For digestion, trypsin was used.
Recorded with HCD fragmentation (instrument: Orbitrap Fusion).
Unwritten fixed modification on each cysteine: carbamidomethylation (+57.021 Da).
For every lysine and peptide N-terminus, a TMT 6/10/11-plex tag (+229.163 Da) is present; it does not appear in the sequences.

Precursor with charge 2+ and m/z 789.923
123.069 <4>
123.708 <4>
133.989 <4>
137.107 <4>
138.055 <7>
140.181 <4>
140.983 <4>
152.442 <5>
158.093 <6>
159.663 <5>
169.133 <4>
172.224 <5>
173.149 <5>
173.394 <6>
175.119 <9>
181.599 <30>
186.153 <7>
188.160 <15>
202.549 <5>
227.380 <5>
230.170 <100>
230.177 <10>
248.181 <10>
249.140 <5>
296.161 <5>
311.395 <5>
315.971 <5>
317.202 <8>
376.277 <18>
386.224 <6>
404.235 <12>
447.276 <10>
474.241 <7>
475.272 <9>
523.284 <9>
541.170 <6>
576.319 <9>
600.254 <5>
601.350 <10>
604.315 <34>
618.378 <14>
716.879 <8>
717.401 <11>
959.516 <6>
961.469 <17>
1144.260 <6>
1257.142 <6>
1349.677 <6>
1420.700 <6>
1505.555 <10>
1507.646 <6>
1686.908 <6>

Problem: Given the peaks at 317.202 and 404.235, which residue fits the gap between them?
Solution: A residue mass of 87.032, that of serine (S), matches the observed gap of 87.033.

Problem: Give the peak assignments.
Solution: 376.277 -> y1, 618.378 -> y3, 317.202 -> b1, 404.235 -> b2, 475.272 -> b3, 604.315 -> b4, 717.401 -> b5, 961.469 -> b7, 601.350 -> y3-NH3, 386.224 -> b2-H2O, 447.276 -> a3, 576.319 -> a4, 230.170 -> intact tag

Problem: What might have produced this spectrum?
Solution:
* SSAELEDQNK (99%)

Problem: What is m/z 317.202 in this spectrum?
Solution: The signal at m/z 317.202 corresponds to b1, namely the first residue (S), charge 1+.